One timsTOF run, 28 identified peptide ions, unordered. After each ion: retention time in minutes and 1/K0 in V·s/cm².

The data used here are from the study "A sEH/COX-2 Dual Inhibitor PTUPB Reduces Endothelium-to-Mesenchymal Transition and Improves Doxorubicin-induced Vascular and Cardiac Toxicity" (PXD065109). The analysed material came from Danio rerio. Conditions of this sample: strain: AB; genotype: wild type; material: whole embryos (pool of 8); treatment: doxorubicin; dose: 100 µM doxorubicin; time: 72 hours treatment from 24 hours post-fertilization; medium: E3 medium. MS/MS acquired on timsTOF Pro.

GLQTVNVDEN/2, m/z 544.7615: 35.8 min, 1/K0 0.825
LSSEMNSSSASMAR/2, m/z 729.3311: 55.5 min, 1/K0 0.956
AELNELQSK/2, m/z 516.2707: 25.4 min, 1/K0 0.827
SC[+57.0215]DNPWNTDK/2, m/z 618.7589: 25.9 min, 1/K0 0.858
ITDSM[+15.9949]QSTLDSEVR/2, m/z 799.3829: 55.5 min, 1/K0 1.002
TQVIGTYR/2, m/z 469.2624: 26.1 min, 1/K0 0.791
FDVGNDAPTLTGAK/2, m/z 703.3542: 59.9 min, 1/K0 0.954
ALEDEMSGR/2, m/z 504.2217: 24.8 min, 1/K0 0.802
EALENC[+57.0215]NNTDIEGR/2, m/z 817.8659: 53.5 min, 1/K0 1.008
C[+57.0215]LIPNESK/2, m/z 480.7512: 58.4 min, 1/K0 0.804
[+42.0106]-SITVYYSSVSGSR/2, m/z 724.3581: 50.9 min, 1/K0 1.011
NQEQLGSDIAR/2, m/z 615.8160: 55.6 min, 1/K0 0.874
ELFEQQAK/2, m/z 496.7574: 26.6 min, 1/K0 0.806
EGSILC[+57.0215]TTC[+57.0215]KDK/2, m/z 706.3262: 24.7 min, 1/K0 0.966
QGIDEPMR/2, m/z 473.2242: 24.9 min, 1/K0 0.807
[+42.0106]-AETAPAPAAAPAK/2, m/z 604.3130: 29.9 min, 1/K0 0.901
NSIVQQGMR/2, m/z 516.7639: 25.2 min, 1/K0 0.795
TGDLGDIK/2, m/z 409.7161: 25.0 min, 1/K0 0.733
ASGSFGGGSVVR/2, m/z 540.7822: 57.3 min, 1/K0 0.831
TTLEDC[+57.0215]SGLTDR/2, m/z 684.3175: 55.6 min, 1/K0 0.932
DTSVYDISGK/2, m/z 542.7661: 54.4 min, 1/K0 0.816
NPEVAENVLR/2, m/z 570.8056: 60.0 min, 1/K0 0.858
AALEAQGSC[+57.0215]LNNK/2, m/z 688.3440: 55.2 min, 1/K0 0.946
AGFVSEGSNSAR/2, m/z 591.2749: 23.4 min, 1/K0 0.856
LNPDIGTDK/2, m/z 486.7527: 25.1 min, 1/K0 0.803
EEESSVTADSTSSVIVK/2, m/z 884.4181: 55.6 min, 1/K0 1.055
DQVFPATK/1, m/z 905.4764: 27.0 min, 1/K0 1.088
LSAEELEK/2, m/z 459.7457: 56.4 min, 1/K0 0.788